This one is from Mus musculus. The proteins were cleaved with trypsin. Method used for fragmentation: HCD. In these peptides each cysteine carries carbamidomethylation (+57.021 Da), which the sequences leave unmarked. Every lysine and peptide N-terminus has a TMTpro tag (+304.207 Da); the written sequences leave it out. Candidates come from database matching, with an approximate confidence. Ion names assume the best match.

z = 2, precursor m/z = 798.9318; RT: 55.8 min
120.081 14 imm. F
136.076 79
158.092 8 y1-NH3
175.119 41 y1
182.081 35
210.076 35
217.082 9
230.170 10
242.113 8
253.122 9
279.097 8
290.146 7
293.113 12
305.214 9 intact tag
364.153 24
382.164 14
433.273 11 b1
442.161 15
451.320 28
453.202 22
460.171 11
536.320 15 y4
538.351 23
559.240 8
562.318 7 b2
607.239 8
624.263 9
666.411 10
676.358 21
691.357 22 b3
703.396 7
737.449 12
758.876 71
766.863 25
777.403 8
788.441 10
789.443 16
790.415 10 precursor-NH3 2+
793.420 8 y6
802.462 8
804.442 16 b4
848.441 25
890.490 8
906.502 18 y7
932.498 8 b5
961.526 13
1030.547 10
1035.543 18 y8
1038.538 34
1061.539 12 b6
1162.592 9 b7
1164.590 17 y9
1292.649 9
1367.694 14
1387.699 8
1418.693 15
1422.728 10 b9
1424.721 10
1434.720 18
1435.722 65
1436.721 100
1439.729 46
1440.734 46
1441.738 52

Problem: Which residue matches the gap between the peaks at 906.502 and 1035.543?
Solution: A residue mass of 129.043, that of glutamate (E), matches the observed gap of 129.041.

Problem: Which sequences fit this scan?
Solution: QEEIQETFIR, 0.99

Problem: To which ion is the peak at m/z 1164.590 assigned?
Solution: m/z 1164.590 is identified as y9, representing the last 9 residues (EEIQETFIR), charge 1+.